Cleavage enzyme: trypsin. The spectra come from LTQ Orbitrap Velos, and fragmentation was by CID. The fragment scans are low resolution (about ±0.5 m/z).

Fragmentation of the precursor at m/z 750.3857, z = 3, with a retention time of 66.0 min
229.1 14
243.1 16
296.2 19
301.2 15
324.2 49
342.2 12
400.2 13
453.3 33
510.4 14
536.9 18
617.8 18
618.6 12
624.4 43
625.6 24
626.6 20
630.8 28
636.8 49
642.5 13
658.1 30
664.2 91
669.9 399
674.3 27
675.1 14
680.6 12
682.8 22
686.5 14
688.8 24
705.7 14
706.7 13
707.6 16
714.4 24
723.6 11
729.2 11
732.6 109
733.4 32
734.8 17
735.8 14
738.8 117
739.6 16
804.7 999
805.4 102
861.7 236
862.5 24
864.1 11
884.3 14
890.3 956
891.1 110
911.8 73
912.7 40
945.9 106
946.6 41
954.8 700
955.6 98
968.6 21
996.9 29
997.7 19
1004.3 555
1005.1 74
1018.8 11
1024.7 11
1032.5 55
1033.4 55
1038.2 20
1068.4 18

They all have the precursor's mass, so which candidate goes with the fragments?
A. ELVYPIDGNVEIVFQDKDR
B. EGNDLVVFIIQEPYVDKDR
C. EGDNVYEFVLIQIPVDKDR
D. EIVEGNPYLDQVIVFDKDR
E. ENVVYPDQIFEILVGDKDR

(D)
Matched b and y ions: 7 for A, 4 for B, 4 for C, 13 for D and 2 for E.

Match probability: 99%
Fragment assignments:
- 324.2: b_3-H2O
- 453.3: b_4-H2O
- 624.4: b_6-H2O
- 636.8: y_16³⁺
- 664.2: y_17-NH3³⁺ or y_17-H2O³⁺
- 669.9: y_17³⁺
- 674.3: y_11²⁺
- 804.7: y_13²⁺
- 861.7: y_14²⁺
- 890.3: y_15²⁺
- 945.9: y_16-H2O²⁺ or y_16-NH3²⁺
- 954.8: y_16²⁺
- 1004.3: y_17²⁺